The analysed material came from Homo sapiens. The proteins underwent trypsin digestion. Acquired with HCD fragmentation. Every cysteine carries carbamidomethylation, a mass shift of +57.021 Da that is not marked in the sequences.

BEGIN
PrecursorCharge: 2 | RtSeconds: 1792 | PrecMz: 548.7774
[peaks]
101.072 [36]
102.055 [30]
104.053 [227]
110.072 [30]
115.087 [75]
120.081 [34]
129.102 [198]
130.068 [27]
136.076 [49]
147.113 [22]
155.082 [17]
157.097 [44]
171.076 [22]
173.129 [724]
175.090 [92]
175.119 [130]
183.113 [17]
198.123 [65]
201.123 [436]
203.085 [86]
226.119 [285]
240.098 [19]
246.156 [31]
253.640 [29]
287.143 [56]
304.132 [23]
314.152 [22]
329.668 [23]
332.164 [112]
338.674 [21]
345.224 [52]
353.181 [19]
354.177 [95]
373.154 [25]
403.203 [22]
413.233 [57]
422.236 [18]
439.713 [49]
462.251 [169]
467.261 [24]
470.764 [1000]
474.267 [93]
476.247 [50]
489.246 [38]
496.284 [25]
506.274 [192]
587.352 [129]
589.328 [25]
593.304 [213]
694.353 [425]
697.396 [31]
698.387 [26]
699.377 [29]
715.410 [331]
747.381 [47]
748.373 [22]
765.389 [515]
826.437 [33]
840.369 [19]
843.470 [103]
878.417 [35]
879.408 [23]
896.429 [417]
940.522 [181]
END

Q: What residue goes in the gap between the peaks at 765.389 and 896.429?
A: The match is methionine (M): gap 131.040, residue mass 131.040.

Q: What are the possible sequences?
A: SLMATSPAYR
Confidence: near certain

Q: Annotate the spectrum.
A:
* 173.129 = a2
* 765.389 = y7
* 201.123 = b2
* 694.353 = y6
* 896.429 = y8
* 104.053 = immonium M
* 593.304 = y5
* 506.274 = y4
* 175.119 = y1
* 332.164 = b3
* 175.090 = MA-CO internal
* 203.085 = MA internal
* 439.713 = y8-H2O(2+)
* 136.076 = immonium Y
* 747.381 = y7-H2O
* 489.246 = y4-NH3
* 878.417 = y8-H2O
* 304.132 = MAT internal
* 879.408 = y8-NH3
* 314.152 = b3-H2O
* 403.203 = b4
* 338.674 = y6-H2O(2+)
* 183.113 = b2-H2O

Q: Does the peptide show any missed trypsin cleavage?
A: No site was missed.